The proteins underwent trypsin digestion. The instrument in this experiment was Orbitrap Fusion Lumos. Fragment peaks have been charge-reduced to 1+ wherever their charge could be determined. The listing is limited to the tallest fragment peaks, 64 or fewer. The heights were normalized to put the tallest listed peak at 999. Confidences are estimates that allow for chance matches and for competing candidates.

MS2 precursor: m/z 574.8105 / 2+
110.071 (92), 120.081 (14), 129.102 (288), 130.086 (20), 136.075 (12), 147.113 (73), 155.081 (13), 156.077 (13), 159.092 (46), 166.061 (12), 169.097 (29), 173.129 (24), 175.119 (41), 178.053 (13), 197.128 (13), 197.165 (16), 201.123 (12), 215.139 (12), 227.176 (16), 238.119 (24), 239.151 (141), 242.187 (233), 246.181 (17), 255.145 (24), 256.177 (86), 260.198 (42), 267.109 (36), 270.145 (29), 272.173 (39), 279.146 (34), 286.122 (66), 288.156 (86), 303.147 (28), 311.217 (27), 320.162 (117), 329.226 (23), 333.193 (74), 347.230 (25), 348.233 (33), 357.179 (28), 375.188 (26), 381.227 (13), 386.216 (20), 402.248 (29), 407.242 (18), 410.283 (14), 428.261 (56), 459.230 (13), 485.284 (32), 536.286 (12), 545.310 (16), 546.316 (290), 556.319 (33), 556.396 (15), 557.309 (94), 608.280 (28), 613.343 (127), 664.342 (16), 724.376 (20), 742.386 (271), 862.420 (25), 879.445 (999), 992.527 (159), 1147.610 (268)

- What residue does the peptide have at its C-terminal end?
  That is arginine (R).

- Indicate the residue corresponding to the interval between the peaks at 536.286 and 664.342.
  The gap is 128.056, which matches glutamine (Q), residue mass 128.059.

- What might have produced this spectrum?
  [+57.0215]-VIHEQVNPR (fairly confident, 90%)

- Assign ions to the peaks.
  110.071: H immonium
129.102: a1
175.119: y1
242.187: a2
255.145: y2-NH3
267.109: internal HE
272.173: y2
357.179: internal EQV
386.216: y3
407.242: b3
485.284: y4
536.286: b4
613.343: y5
664.342: b5
724.376: y6-H2O
742.386: y6
862.420: y7-NH3
879.445: y7
992.527: y8

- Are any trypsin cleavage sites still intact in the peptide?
  No missed cleavages.

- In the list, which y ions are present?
  y1, y2, y3, y4, y5, y6, y7 and y8.

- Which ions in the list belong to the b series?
  b3, b4 and b5.